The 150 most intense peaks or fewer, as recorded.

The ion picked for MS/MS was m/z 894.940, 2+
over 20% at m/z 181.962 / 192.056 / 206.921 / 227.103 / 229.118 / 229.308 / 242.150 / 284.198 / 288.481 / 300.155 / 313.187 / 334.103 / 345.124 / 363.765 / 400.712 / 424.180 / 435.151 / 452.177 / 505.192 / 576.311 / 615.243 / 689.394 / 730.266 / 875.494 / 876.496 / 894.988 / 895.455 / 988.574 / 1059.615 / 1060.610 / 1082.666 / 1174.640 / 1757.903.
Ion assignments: 576.311 y6 | 689.394 y7 +I | 875.494 y9 +SV | 988.574 y10 +L | 1059.615 y11 +A | 1174.640 y12 +D | 452.177 b4 | 615.243 b5 +Y | 730.266 b6 +D | 435.151 b4-NH3 | 424.180 a4 | 227.103 internal PE | 300.155 internal DAL | 505.192 internal PEYD | 876.496 y9 M+1 | 1060.610 y11 M+1
Putative peptide: (pyro)-QNPEYDALSVISSGGIR
Estimated confidence: 90%
Formula: C77H121N21O28 | Theoretical neutral mass: 1787.8690 Da | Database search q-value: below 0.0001 | Protein match: Isopentenyl-diphosphate delta-isomerase (fni, Q8KFR5) | Protein's organism: Chlorobaculum tepidum | Stretches of unproven order: Q1-E4, S9-V10, S12-R17

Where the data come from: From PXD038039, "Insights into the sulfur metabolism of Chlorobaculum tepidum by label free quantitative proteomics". Biological source: Chlorobaculum tepidum TLS. The sample: material: whole cell lysate; time: 40 hours post incubation. enzyme=trypsin. The method of fragmentation was HCD.